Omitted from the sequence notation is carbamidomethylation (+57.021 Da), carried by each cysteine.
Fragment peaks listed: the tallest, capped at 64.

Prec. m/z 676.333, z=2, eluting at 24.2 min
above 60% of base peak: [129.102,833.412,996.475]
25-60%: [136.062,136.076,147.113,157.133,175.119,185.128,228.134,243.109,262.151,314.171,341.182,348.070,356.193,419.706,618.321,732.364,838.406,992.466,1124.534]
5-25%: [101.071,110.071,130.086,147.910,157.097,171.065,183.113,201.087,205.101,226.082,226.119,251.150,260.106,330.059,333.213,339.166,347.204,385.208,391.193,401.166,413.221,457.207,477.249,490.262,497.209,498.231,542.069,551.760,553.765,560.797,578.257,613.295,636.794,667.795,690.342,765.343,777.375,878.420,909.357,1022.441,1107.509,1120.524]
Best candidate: INQYTNGAVESR
ID confidence: 0.99
Alternatives: none
Formula: C56H90N18O21 | Matched intensity: 40% | Protein: ATP synthase gamma chain (atpG, A0AA86DZ01) | Precursor neutral mass: 1350.651 Da | Order not fixed by the main ion series: I1-N2, G7-A8
Annotation:
Imm-Q: 101.071
Imm-Y: 136.076
y1+: 175.119
b2+: 228.134
int. NGA: 243.109
y2+: 262.151
b3-NH3+: 339.166
b3+: 356.193
y3+: 391.193
y4+: 490.262
y10-H2O++: 553.765
y6+: 618.321
y7+: 732.364
y8+: 833.412
y9+: 996.475
y10-NH3+: 1107.509
y10+: 1124.534

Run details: Species listed for the study: Sulfurospirillum multivorans and Sulfurospirillum cavolei NBRC 109482. Experimental condition: material: cells; extract: crude extract, short SDS gel cleanup. The protein sample was treated with trypsin for digestion. Fragmentation was carried out by HCD, with Orbitrap Fusion as the instrument.